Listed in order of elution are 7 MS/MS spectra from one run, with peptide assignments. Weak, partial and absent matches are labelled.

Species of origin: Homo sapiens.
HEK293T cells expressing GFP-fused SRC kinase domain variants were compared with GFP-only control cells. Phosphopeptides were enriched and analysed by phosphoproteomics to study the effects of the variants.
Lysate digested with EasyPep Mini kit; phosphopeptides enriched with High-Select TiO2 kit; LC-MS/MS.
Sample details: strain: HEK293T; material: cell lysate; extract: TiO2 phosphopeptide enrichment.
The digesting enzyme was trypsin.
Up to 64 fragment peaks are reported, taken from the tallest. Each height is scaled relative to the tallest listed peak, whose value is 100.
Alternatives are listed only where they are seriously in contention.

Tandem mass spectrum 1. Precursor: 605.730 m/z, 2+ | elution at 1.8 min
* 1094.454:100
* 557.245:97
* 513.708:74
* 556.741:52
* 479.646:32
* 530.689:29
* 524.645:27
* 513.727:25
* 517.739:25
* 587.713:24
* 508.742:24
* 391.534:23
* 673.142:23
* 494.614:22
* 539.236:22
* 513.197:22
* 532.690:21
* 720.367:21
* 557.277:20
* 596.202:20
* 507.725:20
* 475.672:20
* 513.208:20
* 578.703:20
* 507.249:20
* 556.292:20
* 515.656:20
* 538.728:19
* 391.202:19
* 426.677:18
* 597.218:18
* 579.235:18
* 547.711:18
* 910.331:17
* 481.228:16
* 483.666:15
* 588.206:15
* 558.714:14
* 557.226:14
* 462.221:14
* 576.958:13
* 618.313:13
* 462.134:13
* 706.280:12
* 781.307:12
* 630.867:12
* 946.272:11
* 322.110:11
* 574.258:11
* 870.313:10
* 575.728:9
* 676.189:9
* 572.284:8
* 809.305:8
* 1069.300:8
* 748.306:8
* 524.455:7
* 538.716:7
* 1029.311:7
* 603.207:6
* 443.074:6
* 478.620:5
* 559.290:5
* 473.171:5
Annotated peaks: no ion series assigned
Best candidate: unidentified
Neutral mass: 1209.445 Da

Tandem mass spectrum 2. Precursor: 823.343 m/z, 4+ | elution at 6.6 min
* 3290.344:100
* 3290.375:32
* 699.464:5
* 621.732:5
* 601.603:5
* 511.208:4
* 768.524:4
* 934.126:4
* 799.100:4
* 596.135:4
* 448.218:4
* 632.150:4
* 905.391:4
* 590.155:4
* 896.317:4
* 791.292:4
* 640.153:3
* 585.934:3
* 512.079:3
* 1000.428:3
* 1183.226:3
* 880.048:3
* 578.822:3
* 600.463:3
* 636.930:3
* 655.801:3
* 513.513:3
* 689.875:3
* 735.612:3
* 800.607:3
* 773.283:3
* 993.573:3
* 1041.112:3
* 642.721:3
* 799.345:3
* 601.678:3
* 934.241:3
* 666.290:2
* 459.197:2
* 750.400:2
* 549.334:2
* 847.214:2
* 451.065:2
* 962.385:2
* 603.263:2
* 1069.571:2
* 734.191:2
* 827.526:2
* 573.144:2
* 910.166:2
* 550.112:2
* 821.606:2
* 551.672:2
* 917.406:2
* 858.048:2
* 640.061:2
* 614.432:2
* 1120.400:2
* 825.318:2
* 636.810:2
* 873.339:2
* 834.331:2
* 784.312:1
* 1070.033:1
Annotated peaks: no ion series assigned
Best candidate: no reliable match
Neutral mass: 3289.343 Da

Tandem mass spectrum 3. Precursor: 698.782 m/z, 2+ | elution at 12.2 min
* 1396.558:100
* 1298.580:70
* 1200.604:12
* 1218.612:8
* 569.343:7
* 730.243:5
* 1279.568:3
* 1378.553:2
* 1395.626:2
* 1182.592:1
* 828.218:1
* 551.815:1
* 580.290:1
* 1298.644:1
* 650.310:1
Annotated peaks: no ion series assigned
Best candidate: none found
Neutral mass: 1395.549 Da

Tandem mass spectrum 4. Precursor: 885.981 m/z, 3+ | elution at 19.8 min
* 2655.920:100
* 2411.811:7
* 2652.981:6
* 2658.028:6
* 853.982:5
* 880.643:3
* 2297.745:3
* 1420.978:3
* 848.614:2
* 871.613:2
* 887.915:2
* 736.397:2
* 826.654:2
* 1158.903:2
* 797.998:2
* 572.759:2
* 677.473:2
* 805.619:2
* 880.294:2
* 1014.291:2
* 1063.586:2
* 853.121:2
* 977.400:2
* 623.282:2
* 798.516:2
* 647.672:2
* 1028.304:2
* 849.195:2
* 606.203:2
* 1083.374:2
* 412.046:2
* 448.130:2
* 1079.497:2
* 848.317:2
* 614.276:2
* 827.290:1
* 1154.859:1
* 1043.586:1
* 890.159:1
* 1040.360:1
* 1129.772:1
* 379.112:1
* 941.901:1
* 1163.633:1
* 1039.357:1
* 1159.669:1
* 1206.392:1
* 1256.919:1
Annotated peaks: 880.294 (p-NH3^3+), 1039.357 (y16^2+), 1206.392 (y19^2+), 2297.745 (b18), 2411.811 (y19), 2655.920 (p)
Best candidate: IMSC[+57.0215]SPDTQC[+57.0215]S[+79.9663]RDHS[+79.9663]MEDPDK - 0.20 or IMSC[+57.0215]S[+79.9663]PDTQC[+57.0215]SRDHS[+79.9663]MEDPDK - 0.10 or IMSC[+57.0215]SPDT[+79.9663]QC[+57.0215]SRDHS[+79.9663]MEDPDK - 0.10 or IMSC[+57.0215]S[+79.9663]PDTQC[+57.0215]S[+79.9663]RDHSMEDPDK - 0.05 or anything else - 0.55
Neutral mass: 2654.921 Da

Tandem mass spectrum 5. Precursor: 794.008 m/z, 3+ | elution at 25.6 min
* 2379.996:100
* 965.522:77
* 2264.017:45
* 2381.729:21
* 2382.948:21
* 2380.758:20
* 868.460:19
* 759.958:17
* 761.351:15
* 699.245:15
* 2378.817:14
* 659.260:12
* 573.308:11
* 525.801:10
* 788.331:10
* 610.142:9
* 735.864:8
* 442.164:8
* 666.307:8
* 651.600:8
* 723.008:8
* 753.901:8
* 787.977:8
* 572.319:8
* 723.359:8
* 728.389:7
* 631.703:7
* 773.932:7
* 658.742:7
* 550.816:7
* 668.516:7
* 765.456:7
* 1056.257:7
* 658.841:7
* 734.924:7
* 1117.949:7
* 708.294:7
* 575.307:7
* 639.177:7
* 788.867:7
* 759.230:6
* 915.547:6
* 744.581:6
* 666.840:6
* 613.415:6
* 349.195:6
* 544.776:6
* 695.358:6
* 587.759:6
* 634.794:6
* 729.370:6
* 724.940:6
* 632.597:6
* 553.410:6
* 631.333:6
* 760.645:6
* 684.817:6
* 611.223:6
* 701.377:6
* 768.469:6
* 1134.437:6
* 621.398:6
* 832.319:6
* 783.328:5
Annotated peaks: 572.319 (y6), 575.307 (y12^2+), 659.260 (b12-H3PO4^2+), 699.245 (b12-H2O^2+), 761.351 (p-H3PO4^3+), 788.331 (p-NH3^3+), 868.460 (y9), 965.522 (y10), 2379.996 (p)
Best candidate: EHYPVSSPS[+79.9663]S[+79.9663]PSPPAQPGGVSR - 0.10 or EHYPVSS[+79.9663]PSS[+79.9663]PSPPAQPGGVSR - 0.10 or EHY[+79.9663]PVSS[+79.9663]PSSPSPPAQPGGVSR - 0.10 or EHY[+79.9663]PVSSPSS[+79.9663]PSPPAQPGGVSR - 0.05 or anything else - 0.65
Neutral mass: 2379.002 Da

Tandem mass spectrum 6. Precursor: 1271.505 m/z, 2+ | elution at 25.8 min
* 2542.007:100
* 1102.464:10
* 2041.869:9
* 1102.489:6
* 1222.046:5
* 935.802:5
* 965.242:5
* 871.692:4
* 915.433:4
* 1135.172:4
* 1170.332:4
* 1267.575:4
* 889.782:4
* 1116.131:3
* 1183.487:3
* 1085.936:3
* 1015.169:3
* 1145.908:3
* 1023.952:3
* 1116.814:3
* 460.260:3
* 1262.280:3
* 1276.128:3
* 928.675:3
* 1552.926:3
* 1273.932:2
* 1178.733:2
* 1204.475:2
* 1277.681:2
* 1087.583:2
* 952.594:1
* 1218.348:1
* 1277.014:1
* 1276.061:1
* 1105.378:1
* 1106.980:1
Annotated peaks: no ion series assigned
Best candidate: unidentified
Neutral mass: 2540.995 Da

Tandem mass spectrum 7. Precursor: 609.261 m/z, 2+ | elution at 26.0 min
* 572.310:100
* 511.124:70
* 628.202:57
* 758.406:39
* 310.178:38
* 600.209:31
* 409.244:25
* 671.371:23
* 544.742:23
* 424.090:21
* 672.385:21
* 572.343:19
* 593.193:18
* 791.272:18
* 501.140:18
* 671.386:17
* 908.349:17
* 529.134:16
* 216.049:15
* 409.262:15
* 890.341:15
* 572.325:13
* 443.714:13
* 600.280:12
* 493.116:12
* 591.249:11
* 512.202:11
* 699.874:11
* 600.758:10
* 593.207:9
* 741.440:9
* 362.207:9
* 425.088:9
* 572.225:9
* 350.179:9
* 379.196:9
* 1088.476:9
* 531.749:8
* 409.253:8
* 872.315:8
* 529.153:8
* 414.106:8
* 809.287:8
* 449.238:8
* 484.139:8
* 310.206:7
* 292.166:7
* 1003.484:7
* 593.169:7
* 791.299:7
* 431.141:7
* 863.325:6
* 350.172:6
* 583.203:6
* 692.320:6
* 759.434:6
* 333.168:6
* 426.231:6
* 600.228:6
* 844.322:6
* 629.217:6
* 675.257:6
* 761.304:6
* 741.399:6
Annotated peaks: 292.166 (y2-H2O), 310.178 (y2), 350.172 (int(SVY)), 362.207 (int(VYV)), 409.244 (y3), 449.238 (int(SVYV)), 529.134 (b4-H2O), 544.742 (y8^2+), 572.310 (y4), 593.207 (int(Y[+79.9663]SVY)), 600.758 (p-NH3^2+), 628.202 (b5-H2O), 671.386 (y5), 758.406 (y6), 791.272 (b6-H2O), 809.287 (b6), 890.341 (b7-H2O), 908.349 (b7), 1088.476 (y8)
Best candidate: ESY[+79.9663]SVYVYK - 0.90 or ES[+79.9663]YSVYVYK - 0.10
Modifications: phosphorylation on Y3
Neutral mass: 1216.507 Da